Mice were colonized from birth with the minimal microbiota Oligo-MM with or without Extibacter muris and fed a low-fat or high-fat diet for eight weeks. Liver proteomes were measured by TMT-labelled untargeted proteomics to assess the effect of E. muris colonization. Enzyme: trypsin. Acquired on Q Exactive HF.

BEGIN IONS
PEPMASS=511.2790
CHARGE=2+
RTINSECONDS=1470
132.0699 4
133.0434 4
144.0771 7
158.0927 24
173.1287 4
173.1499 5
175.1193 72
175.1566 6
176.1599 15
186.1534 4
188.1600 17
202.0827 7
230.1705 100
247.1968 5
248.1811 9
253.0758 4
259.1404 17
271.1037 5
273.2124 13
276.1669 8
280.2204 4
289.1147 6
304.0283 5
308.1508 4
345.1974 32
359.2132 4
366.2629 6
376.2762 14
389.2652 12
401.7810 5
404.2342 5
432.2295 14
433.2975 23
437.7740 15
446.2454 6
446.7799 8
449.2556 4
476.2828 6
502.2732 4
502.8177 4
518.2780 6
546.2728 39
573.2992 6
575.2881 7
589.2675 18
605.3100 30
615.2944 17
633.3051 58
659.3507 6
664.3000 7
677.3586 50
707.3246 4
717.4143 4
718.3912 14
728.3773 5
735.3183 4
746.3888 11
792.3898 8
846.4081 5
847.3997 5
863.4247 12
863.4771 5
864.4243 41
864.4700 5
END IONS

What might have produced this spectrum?
(+229.16)-DSNSLTR (confidence 0.99)

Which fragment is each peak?
cleaved tag 230.1705, y1 175.1193, b4 633.3051, y6 677.3586, b3 546.2728, b1 345.1974, a4 605.3100, y1-NH3 158.0927, b4-H2O 615.2944, y2-NH3 259.1404, b2 432.2295, a5 718.3912, b5 746.3888, y2 276.1669, int SN 202.0827, y6-H2O 659.3507, a3 518.2780, int SNS 289.1147, y4 476.2828, y5-NH3 573.2992, int SNS-H2O 271.1037, b5-H2O 728.3773, a2 404.2342, parent-H2O^2 502.2732

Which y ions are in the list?
y1, y2, y4 and y6.

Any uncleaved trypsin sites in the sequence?
None.